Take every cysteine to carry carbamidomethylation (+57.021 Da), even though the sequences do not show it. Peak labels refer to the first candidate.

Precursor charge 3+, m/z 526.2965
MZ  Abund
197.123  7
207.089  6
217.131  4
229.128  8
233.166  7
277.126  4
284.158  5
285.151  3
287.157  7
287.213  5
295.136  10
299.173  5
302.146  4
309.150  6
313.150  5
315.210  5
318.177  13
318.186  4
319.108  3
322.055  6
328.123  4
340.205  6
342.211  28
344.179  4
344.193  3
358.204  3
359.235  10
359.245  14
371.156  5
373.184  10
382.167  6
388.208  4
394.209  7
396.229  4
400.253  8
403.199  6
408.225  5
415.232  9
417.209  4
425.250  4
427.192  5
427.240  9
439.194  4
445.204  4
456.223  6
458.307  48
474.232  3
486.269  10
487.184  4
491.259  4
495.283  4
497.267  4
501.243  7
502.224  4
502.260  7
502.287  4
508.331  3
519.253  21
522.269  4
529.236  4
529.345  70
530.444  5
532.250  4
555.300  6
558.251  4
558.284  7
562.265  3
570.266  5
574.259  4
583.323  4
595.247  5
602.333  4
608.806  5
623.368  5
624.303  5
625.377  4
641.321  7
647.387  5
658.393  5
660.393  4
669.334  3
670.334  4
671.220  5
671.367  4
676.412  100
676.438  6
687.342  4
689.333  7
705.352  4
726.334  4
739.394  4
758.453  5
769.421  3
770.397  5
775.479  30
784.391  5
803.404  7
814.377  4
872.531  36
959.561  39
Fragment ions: {"y3": 359.235, "y4": 458.307, "y5": 529.345, "y6": 676.412, "y7": 775.479, "y8": 872.531, "y9": 959.561, "b3": 318.177, "b5": 519.253, "b7": 705.352, "y2-17": 229.128, "y3-17": 342.211, "y7-17": 758.453, "b5-18": 501.243, "b5-17": 502.224, "b7-18": 687.342, "b8-18": 784.391, "a2": 233.166, "a5": 491.259, "int. VSP": 284.158, "int. PVF": 344.193, "int. PVFA": 415.232}
First choice: FIGNSVSPVFAVIAR
Probability correct: 0.50
Other candidates: FLGNSVSPVFAVIAR (0.50)
The sequence fits with Ile and with Leu.

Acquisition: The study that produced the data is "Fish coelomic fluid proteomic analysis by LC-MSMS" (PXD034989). Digestion enzyme: trypsin. MS/MS acquired on timsTOF Pro.